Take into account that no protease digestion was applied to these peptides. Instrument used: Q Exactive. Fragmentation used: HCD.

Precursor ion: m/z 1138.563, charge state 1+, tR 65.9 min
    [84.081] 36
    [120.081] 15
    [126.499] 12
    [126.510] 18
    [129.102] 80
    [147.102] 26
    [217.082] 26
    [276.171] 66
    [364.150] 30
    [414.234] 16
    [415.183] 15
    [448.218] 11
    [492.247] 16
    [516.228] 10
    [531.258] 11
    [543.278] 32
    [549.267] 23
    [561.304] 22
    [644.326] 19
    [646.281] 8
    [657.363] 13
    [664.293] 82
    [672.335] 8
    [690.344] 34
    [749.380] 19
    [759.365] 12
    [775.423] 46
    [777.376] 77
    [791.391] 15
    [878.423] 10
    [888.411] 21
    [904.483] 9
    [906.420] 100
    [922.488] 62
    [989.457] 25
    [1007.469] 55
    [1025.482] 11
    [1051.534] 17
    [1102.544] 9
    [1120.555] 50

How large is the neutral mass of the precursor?
1137.556 Da, where the mass equals 1 times (m/z − 1.00728).

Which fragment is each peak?
y7 775.423
y8 922.488
y9 1051.534
b2 217.082
b3 364.150
b4 492.247
b5 549.267
b6 664.293
b7 777.376
b8 906.420
b9 1007.469
y8-H2O 904.483
b5-H2O 531.258
b6-H2O 646.281
b7-H2O 759.365
b8-H2O 888.411
b9-H2O 989.457
a7 749.380
a8 878.423
p-H2O 1120.555
int(FK) 276.171
int(KGDL) 414.234
int(GDLE) 415.183
int(FKGD) 448.218
Imm-K-NH3 84.081
Imm-F 120.081

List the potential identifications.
{"SEFKGDLETL": "99%"}

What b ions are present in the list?
b2, b3, b4, b5, b6, b7, b8 and b9.